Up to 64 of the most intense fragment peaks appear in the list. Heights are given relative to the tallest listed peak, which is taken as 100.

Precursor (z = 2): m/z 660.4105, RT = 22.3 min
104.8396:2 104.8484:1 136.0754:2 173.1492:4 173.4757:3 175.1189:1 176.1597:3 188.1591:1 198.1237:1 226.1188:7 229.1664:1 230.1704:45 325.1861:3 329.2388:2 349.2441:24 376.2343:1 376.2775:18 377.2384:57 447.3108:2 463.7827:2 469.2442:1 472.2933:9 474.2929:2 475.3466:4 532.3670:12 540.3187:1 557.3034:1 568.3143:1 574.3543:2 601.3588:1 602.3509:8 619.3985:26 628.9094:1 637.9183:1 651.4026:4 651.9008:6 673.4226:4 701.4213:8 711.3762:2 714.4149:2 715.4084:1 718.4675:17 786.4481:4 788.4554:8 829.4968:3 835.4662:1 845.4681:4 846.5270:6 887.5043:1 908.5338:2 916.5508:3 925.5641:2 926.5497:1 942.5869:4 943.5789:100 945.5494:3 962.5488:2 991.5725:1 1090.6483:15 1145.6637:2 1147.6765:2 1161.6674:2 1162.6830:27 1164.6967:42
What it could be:
1) (tmt)-FPQVSGVK(tmt) (prob. 0.99)
Mods: a TMT 6/10/11-plex tag on the N-terminus and a TMT 6/10/11-plex tag on K8
Chemical formula: C56[13C]8H104N12[15N]2O15
Theoretical neutral mass: 1318.8015 Da
Precursor mass error: +3.8 ppm
Explained intensity: 73%
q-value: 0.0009
Neutral mass: 1318.806 Da
Labelled peaks:
- 376.2775: y1
- 475.3466: y2
- 532.3670: y3
- 619.3985: y4
- 718.4675: y5
- 846.5270: y6
- 943.5789: y7
- 472.2933: y7++
- 377.2384: b1
- 474.2929: b2
- 602.3509: b3
- 701.4213: b4
- 788.4554: b5
- 845.4681: b6
- 829.4968: y6-NH3
- 925.5641: y7-H2O
- 926.5497: y7-NH3
- 463.7827: y7-NH3++
- 349.2441: a1
- 574.3543: a3
- 673.4226: a4
- 651.4026: precursor-H2O++
- 651.9008: precursor-NH3++
- 198.1237: internal PQ-CO
- 226.1188: internal PQ
- 325.1861: internal PQV
- 469.2442: internal PQVSG
- 568.3143: internal PQVSGV
- 230.1704: whole tag

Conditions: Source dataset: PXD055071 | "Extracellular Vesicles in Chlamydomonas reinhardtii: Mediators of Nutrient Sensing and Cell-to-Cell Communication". Organism(s): Chlamydomonas reinhardtii. Sample conditions: material: extracellular vesicles from culture medium. The proteins were cleaved with trypsin. Acquisition: HCD on Orbitrap Fusion.